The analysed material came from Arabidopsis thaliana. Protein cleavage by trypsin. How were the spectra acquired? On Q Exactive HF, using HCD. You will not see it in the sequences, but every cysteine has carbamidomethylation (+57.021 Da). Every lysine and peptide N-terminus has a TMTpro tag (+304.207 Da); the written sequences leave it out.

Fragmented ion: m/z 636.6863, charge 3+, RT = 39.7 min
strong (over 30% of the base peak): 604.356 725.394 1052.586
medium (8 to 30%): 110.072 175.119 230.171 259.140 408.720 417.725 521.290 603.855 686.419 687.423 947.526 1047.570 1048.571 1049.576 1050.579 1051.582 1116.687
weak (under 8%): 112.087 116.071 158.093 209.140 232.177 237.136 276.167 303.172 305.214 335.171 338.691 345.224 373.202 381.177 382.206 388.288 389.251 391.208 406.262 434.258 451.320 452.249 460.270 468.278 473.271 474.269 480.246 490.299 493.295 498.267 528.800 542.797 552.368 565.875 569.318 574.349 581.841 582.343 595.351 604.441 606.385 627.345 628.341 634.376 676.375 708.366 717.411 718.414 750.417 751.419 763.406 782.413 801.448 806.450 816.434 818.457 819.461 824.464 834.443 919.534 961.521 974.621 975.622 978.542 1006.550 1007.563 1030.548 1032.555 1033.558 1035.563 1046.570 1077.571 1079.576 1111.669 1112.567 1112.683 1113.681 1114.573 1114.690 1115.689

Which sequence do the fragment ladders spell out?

Precursor at m/z 636.6863 and 3+, hence neutral mass 1907.037 Da.

y series from the C-terminal end, starting value H2O + H+ (19.018):
y1 175.119: +156.101 = R
y3 345.224: +170.105 = possibly A + V, or G + L/I
y4 474.269: +129.045 = E
y6 628.341: +154.072 = possibly G + P
y7 725.394: +97.053 = P
y8 824.464: +99.070 = V
y9 961.521: +137.057 = H
Step from the last y ion to MH+: 946.52 = an unassigned stretch

b series read N-terminus first; origin at a proton (1.007):
b1 468.278: +467.271 = Y with the terminal +304.21
b3 676.375: +208.097 = possibly A + H
b4 763.406: +87.031 = S
b5 834.443: +71.037 = A
b6 947.526: +113.083 = L/I

Partial sequence: Y[208.097 Da]SALHVP[154.072 Da]E[170.105 Da]R. Each L may be isoleucine.

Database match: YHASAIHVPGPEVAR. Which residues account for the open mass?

The gap of 208.097 is HA, calculated 208.096.
The gap of 154.072 is GP, calculated 154.074.
The gap of 170.105 is VA, calculated 170.106.
Its calculated mass is 1907.034 Da, and the precursor gives 1907.037.

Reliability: secure
Ion assignments: imm. H at 110.072; imm. R-NH3 at 112.087; y1-NH3 at 158.093; y1 at 175.119; b2++ at 303.172; cleaved tag at 305.214; b3++ at 338.691; y3 at 345.224; b4-H2O++ at 373.202; int PGPE at 381.177; b4++ at 382.206; int HVPG at 391.208; b5-H2O++ at 408.720; b5++ at 417.725; b1 at 468.278; y4 at 474.269; int PGPEV at 480.246; y10-H2O++ at 528.800; b7++ at 542.797; y6 at 628.341; b3 at 676.375; y7-NH3 at 708.366; y7 at 725.394; b4 at 763.406; b12++ at 782.413; y8-H2O at 806.450; b5-H2O at 816.434; y8 at 824.464; b5 at 834.443; a6 at 919.534; b6 at 947.526; y9 at 961.521
Probable second peptide in the scan: TDLM[+15.9949]TITR (2+), giving y2 at 276.167; y3 at 389.251; y4 at 490.299; b2 at 521.290; b3 at 634.376; y6 at 750.417